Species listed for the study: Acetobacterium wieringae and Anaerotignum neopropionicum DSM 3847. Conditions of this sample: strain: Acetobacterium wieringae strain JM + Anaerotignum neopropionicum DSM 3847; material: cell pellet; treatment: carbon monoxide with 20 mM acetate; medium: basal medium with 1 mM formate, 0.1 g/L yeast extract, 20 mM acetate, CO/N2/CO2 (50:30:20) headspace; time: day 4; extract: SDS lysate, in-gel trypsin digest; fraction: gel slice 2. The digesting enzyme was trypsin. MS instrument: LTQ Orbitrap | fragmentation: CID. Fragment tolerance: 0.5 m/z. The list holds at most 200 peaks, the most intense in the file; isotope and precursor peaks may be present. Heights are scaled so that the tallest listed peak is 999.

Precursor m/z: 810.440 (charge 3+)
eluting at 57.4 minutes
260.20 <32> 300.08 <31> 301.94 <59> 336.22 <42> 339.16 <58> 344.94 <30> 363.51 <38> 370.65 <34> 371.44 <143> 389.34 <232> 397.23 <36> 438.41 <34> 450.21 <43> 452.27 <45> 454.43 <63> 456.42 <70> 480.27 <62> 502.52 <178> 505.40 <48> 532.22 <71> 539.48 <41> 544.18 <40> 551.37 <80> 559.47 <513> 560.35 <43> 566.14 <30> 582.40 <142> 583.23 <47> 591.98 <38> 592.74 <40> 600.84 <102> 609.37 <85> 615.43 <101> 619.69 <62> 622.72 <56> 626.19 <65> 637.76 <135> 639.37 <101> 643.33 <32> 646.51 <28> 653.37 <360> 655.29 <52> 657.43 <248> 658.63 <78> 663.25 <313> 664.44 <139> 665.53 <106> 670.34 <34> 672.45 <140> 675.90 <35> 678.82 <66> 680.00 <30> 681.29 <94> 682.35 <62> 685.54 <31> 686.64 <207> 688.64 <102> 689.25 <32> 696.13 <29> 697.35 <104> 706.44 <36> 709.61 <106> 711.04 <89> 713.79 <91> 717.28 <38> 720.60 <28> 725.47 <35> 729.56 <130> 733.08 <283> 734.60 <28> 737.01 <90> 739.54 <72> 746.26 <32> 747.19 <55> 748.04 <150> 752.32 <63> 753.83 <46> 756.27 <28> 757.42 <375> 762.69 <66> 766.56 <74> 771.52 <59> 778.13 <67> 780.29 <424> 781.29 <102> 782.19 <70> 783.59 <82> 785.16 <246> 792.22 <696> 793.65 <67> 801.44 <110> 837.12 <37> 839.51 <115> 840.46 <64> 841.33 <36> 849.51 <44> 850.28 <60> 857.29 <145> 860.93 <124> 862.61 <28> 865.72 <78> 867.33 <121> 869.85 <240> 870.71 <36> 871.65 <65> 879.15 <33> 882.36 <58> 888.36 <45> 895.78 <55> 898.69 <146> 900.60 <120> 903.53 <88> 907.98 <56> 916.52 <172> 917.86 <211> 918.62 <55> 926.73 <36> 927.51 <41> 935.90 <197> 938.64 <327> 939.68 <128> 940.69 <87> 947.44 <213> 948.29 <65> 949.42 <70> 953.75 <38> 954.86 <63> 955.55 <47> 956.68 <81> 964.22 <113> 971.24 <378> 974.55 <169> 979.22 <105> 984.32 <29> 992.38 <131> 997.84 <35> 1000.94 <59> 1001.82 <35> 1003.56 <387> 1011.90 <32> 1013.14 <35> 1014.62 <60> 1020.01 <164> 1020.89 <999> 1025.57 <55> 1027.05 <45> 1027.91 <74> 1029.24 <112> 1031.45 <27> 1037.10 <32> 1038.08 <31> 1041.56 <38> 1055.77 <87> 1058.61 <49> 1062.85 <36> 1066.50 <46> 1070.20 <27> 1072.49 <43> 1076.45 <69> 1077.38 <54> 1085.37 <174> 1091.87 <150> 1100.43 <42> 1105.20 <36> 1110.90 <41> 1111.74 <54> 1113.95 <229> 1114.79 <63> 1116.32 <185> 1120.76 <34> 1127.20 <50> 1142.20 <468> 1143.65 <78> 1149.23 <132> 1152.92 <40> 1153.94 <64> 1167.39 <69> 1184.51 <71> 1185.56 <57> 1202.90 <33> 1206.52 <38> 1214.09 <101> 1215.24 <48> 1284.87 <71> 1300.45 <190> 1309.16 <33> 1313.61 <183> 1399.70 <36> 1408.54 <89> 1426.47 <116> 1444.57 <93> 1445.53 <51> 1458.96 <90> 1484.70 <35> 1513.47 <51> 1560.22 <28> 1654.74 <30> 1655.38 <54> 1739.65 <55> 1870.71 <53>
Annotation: {"260.20": "y2", "389.34": "y3", "559.47": "y5", "672.45": "y6", "801.44": "y7", "916.52": "y8", "1003.56": "y9", "1458.96": "y14", "780.29": "y15^2", "615.43": "b6", "1313.61": "b14", "657.43": "b14^2", "935.90": "b19^2", "1020.89": "b21^2", "1142.20": "b23^2", "783.59": "y7-18", "502.52": "y4 or y9^2", "757.42": "b8 or b16^2", "560.35": "y5 isotope"}
Rank 1: AMLADIAALTGGEVISDELGLELK (90%)
PTMs: none
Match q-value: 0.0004
Species: Acetobacterium wieringae